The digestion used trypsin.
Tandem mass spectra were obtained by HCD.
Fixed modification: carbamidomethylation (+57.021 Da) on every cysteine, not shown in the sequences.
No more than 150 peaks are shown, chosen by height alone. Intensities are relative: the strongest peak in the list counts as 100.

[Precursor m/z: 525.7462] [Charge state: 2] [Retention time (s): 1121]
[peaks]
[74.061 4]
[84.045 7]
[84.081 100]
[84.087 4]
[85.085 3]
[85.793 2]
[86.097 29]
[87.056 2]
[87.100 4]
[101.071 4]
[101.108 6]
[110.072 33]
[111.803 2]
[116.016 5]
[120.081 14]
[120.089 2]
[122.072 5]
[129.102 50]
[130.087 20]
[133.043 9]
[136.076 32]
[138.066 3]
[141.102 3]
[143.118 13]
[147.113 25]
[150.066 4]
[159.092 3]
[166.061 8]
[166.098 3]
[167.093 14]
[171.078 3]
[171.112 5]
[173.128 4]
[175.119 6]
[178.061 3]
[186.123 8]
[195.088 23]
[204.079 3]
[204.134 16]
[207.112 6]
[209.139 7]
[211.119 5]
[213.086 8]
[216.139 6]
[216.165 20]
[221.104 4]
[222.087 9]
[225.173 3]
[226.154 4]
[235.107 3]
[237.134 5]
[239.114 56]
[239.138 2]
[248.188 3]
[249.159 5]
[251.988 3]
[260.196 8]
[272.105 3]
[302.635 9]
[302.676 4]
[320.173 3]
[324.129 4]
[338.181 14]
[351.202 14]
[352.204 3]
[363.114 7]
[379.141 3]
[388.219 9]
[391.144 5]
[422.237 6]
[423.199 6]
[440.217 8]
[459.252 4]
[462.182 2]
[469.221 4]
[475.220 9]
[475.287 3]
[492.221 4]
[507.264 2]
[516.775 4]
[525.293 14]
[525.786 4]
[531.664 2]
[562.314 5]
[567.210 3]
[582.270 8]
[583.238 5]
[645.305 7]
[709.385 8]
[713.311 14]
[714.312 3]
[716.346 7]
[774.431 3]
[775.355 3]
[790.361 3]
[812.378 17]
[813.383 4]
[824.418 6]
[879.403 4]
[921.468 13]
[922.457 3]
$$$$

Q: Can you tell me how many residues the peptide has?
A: It has 9 residues.

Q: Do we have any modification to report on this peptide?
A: None to report.

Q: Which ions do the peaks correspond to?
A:
74.061: a1
84.081: immonium K-17
85.085: immonium K-17 isotope
101.108: immonium K
110.072: immonium H
120.081: immonium F
129.102: y1-18
130.087: y1-17
133.043: immonium C(cam)
147.113: y1
186.123: y2-18
204.134: y2
211.119: a2
221.104: b2-18
239.114: b2
320.173: b3-18
338.181: b3
351.202: y3
352.204: y3 isotope
363.114: int(MCA)
379.141: int(CAF)
391.144: int(VMC)
422.237: y4
462.182: int(VMCA)
469.221: b4
475.220: y8^2+
582.270: y5
713.311: y6
714.312: y6 isotope
812.378: y7
813.383: y7 isotope

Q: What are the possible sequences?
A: THVMCAFGK, confident, 99%

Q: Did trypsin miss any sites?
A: No site was missed.